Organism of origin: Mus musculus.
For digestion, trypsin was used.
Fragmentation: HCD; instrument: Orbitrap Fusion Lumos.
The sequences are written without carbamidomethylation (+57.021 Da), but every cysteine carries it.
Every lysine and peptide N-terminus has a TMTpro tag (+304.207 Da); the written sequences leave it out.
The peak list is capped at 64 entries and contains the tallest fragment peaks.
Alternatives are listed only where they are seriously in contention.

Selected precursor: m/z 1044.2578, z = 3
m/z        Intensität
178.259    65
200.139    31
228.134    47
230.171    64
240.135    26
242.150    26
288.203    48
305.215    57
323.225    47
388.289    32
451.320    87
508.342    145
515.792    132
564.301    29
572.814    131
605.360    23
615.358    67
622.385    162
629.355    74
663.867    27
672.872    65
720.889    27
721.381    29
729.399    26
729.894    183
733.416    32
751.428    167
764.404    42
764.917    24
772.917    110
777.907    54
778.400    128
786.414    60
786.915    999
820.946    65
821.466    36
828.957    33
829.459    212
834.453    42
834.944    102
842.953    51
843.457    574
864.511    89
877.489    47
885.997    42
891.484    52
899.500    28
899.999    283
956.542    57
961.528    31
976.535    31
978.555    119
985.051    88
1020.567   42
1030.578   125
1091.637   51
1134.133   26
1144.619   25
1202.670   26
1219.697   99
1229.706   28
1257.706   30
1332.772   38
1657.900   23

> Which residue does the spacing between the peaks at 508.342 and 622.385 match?
With a residue mass of 114.043, asparagine (N) matches the gap of 114.043.

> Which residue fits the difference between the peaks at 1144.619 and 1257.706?
The distance between the peaks is 113.087, which fits the residue mass of leucine or isoleucine (L/I), 113.084.

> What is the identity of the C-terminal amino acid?
The residue is lysine (K).

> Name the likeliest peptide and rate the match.
#1 FRGHLDNISNNLLIGAINIENGK, 99%

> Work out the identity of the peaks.
200.139 internal NI-CO, 228.134 internal NI, 242.150 internal IGA, 305.215 cleaved tag, 451.320 y1, 508.342 y2, 515.792 b6++, 564.301 b7-NH3++, 572.814 b7++, 605.360 y3-NH3, 622.385 y3, 629.355 b8++, 663.867 b9-H2O++, 672.872 b9++, 720.889 b10-H2O++, 721.381 b10-NH3++, 729.894 b10++, 733.416 y4-H2O, 751.428 y4, 777.907 b11-H2O++, 778.400 b11-NH3++, 786.915 b11++, 834.453 b12-H2O++, 834.944 b12-NH3++, 843.457 b12++, 864.511 y5, 891.484 b13-NH3++, 899.999 b13++, 956.542 b14++, 961.528 y6-NH3, 976.535 b15-NH3++, 978.555 y6, 985.051 b15++, 1020.567 b16++, 1030.578 b6, 1091.637 y7, 1134.133 b18++, 1144.619 b7, 1202.670 y9-NH3, 1219.697 y9, 1229.706 a8, 1257.706 b8, 1332.772 y10

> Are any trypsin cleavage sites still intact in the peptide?
The number of missed sites is 1: after R2.